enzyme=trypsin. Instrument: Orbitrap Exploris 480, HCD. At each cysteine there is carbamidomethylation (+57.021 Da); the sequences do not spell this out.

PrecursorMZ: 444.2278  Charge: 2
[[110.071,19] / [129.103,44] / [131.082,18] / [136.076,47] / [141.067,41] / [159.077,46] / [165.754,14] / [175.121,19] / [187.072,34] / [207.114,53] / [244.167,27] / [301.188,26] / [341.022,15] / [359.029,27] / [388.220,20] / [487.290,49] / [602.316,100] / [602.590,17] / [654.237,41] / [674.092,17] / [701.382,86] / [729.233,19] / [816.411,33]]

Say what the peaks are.
602.316 (y6) | 701.382 (y7) | 487.290 (y5) | 159.077 (a2) | 129.103 (y1-H2O) | 187.072 (b2) | 816.411 (y8) | 244.167 (y2) | 301.188 (y3) | 388.220 (y4)

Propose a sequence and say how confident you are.
* ADVDVSGPK | high, 99%